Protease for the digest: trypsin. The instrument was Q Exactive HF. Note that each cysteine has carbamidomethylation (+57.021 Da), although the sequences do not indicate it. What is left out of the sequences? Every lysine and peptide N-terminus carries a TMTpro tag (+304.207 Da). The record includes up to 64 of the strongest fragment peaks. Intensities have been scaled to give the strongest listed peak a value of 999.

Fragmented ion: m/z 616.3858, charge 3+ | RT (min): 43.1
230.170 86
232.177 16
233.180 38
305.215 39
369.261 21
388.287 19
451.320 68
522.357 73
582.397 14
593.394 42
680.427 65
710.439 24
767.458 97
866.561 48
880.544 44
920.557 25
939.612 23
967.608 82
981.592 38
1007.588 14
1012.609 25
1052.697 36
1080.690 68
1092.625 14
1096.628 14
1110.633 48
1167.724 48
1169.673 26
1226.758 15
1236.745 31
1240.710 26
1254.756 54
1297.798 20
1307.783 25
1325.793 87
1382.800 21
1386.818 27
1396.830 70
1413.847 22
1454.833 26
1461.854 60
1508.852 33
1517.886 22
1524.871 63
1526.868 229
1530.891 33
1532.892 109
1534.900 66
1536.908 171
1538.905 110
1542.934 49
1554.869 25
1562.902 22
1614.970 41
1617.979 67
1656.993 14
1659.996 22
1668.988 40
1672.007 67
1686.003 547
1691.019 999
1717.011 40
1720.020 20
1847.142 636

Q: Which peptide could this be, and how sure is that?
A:
* KETLSSAAK - very strong

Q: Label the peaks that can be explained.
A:
y1 451.320
y2 522.357
y3 593.394
y4 680.427
y5 767.458
y6 880.544
y7 981.592
y8 1110.633
b1^2+ 369.261
b2 866.561
b3 967.608
b4 1080.690
b5 1167.724
b6 1254.756
b7 1325.793
b8 1396.830
y8-H2O 1092.625
b6-H2O 1236.745
b7-H2O 1307.783
a3 939.612
a4 1052.697
a6 1226.758
a7 1297.798
parent 1847.142
whole tag 305.215

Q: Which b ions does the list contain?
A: b1, b2, b3, b4, b5, b6, b7 and b8.

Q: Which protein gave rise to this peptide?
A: Echinoderm microtubule-associated protein-like 4 (Eml4, A0A0G2K2Z0), residues 104 to 112 (not unique: other genes encoding it, 1).

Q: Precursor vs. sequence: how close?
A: Since the calculated m/z is 616.3855, the error works out to +0.6 ppm.

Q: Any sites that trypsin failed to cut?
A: Cleavage did not occur after K1; the total is 1.